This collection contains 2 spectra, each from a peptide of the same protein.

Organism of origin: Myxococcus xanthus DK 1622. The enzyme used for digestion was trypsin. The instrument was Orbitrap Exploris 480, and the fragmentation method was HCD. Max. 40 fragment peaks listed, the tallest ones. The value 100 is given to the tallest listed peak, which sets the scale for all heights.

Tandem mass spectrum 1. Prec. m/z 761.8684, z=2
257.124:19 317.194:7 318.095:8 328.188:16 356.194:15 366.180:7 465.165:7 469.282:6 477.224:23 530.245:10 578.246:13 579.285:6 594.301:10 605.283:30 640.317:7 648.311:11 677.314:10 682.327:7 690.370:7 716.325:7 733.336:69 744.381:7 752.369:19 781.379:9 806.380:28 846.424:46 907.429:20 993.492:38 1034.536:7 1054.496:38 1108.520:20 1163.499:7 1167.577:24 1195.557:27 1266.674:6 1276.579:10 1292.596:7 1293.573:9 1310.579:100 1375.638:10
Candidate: LVDSDFLQQC[+57.0215]AAR
Confidence in the match: confident
Also possible: none found
Labelled peaks:
int QQ 257.124
y3 317.194
int DSD 318.095
b3 328.188
int DSDF 465.165
y4 477.224
b5 530.245
y5 605.283
b6 677.314
y6 733.336
y7 846.424
y8 993.492
y9 1108.520
y10 1195.557
y11 1310.579

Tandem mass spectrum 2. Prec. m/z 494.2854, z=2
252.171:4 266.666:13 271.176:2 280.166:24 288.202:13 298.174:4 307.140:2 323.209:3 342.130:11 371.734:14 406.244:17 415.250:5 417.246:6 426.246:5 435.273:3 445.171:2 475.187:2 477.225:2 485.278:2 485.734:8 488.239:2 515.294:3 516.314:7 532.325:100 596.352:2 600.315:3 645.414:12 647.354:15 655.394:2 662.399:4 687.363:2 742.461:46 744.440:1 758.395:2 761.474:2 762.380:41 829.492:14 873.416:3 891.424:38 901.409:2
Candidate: ASSPLPFLR
Confidence in the match: confident
Also possible: none found
Labelled peaks:
y4^2 266.666
y2-NH3 271.176
int SPL-H2O 280.166
y2 288.202
int SPL 298.174
y5^2 323.209
y6^2 371.734
y7-H2O^2 406.244
y7^2 415.250
y3 435.273
precursor-H2O^2 485.278
y4-NH3 515.294
y4 532.325
y5 645.414
y6 742.461
y7 829.492

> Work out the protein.
Glycerophosphoryl diester phosphodiesterase family protein (MXAN_2592, Q1D962).

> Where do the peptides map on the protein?
ASSPLPFLR (2-10), LVDSDFLQQCAAR (216-228).

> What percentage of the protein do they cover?
8% coverage, from 22 of 273 residues.